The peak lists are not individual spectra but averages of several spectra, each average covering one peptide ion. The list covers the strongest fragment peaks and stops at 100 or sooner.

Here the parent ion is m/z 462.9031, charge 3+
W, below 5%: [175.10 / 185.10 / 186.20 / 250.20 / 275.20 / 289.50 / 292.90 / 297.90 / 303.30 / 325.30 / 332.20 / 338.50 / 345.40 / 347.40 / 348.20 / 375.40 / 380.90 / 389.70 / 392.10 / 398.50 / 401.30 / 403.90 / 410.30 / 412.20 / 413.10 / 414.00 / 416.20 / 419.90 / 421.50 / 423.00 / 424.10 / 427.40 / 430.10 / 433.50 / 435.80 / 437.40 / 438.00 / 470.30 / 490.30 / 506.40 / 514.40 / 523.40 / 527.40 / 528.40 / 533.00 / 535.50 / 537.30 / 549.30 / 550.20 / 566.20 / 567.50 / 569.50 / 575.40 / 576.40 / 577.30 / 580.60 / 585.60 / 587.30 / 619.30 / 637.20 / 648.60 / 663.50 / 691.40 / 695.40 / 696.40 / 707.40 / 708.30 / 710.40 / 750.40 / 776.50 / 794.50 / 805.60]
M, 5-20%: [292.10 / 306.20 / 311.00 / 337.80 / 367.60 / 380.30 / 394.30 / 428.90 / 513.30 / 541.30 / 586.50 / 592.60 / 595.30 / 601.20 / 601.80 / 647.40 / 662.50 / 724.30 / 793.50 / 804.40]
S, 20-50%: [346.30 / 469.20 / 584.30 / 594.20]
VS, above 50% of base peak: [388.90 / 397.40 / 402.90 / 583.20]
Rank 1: GQSHLAPINYMR
Probability correct: 99%
Mods: none; Share of listed intensity explained: 50%; Organism: Escherichia coli
Peak labels:
175.10 → y1
306.20 → y2
346.30 → b7(2+)
397.40 → y6(2+)
402.90 → b8(2+)
469.20 → y3
470.30 → y3 13C
541.30 → b10(2+)
583.20 → y4
584.30 → y4 13C
594.20 → b6
595.30 → b6 13C
601.20 → y10(2+)
691.40 → b7
696.40 → y5
804.40 → b8
805.60 → b8 13C

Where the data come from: Biological source: Escherichia coli. Note that fragmentation was by CID. The fragment scans are low resolution (about ±0.5 m/z).